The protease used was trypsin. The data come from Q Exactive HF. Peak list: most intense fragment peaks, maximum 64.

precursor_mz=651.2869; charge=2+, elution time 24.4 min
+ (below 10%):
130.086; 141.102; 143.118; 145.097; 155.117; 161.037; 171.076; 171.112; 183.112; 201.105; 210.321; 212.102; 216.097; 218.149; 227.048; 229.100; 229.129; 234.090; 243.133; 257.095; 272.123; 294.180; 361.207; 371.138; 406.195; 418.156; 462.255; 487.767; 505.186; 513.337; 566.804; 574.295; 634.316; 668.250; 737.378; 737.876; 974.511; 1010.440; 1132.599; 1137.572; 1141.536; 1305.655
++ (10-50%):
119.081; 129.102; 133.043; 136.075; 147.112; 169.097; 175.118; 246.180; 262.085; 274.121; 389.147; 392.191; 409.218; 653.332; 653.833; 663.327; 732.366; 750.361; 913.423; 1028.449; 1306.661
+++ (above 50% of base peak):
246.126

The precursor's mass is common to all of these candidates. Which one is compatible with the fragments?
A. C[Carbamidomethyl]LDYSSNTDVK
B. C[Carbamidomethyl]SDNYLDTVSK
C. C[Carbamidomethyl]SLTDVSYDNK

A - C[Carbamidomethyl]LDYSSNTDVK. Tally of matched b and y ions: 11 for A, 2 for B and 2 for C.

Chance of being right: 99%
Explained peaks:
| m/z | ion |
|---|---|
| 246.126 | a(2) |
| 1028.449 | y(9) |
| 389.147 | b(3) |
| 750.361 | y(7) |
| 133.043 | a(1) |
| 913.423 | y(8) |
| 274.121 | b(2) |
| 147.112 | y(1) |
| 129.102 | y(1)-H2O |
| 136.075 | Imm-Y |
| 246.180 | y(2) |
| 663.327 | y(6) |
| 216.097 | int. NT |
| 130.086 | y(1)-NH3 |
| 1010.440 | y(9)-H2O |
| 1141.536 | y(10) |
| 462.255 | y(4) |
| 361.207 | y(3) |
| 418.156 | int. SNTD |
| 371.138 | b(3)-H2O |